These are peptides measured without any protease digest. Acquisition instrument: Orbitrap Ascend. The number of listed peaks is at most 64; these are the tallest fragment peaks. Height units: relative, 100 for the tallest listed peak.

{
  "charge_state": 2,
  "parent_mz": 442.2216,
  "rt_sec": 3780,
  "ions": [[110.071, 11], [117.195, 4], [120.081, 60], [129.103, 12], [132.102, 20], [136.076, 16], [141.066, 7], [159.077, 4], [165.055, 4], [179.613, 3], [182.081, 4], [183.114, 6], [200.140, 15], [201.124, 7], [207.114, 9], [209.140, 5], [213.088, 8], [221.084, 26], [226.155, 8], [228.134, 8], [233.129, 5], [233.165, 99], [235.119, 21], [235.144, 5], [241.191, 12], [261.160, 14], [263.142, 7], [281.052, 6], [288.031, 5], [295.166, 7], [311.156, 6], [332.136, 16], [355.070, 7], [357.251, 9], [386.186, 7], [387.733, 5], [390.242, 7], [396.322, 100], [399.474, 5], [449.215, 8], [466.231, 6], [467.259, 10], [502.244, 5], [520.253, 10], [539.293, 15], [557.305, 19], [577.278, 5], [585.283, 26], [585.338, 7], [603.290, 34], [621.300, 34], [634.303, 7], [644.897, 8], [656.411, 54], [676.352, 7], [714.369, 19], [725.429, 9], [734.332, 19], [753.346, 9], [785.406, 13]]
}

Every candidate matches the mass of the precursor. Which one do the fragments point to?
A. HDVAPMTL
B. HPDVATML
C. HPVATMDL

B

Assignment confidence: very strong
Annotation: b6-18 at 603.290, b6 at 621.300, b2 at 235.119, y1 at 132.102, b7-18 at 734.332, b3-18 at 332.136, H immonium at 110.071, b5 at 520.253, b4 at 449.215, y2 at 263.142, b6^2 at 311.156, b5-18 at 502.244